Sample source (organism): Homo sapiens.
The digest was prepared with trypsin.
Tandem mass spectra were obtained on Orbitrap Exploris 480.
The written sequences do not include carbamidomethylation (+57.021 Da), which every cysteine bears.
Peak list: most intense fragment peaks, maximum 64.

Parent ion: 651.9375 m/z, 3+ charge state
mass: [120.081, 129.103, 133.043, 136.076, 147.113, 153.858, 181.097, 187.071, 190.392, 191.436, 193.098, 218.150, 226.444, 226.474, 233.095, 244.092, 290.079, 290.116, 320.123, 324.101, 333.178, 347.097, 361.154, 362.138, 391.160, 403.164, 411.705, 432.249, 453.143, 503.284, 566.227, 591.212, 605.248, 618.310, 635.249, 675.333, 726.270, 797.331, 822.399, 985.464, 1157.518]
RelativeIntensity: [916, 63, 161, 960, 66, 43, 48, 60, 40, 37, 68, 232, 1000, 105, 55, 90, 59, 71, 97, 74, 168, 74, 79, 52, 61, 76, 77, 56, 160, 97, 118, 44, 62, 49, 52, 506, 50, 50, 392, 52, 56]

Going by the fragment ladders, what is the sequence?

Charge 3+ and m/z 651.9375 put the neutral mass of the precursor at 1952.791 Da.

y ladder, starting at 19.018 for water plus a proton, read from the C-terminus:
y1 147.113: +128.095 = K
y2 218.150: +71.037 = A
y3 333.178: +115.028 = D
y4 432.249: +99.071 = V
y5 503.284: +71.035 = A
y6 618.310: +115.026 = D
y7 675.333: +57.023 = G
y8 822.399: +147.066 = F
y9 985.464: +163.065 = Y
y11 1157.518: +172.054 = perhaps D + G (order unknown)
Final y -> MH+: 796.28 = a stretch of undetermined residues

b ladder, starting at 1.007 for a proton, read from the N-terminus:
b2 324.101: +323.094 = perhaps C(+57.02) + Y (order unknown)
b3 453.143: +129.042 = E
b4 566.227: +113.084 = L/I
b5 726.270: +160.043 = C(+57.02)

From b 726.270, y 1157.518 and the neutral mass: 71.02 = A

These singly charged ions give only part of the sequence: [323.094]ELCA[172.054]YFGDAVDAK. L stands for leucine or isoleucine, which have the same mass.

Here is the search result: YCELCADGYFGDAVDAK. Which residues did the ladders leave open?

323.094: YC(+57.02), 323.094 by calculation
172.054: DG, 172.048 by calculation
Its calculated mass is 1952.792 Da, and the precursor gives 1952.791.

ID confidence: 99%
Assignments:
- 147.113: y_1
- 218.150: y_2
- 333.178: y_3
- 432.249: y_4
- 503.284: y_5
- 618.310: y_6
- 675.333: y_7
- 822.399: y_8
- 411.705: y_8++
- 985.464: y_9
- 1157.518: y_11
- 324.101: b_2
- 453.143: b_3
- 566.227: b_4
- 726.270: b_5
- 129.103: y_1-H2O
- 187.071: int AD
- 244.092: int ADG
- 290.079: int CE
- 320.123: int FGD
- 391.160: int FGDA
- 403.164: int CEL
- 120.081: imm(F)
- 133.043: imm(C(cam))
- 136.076: imm(Y)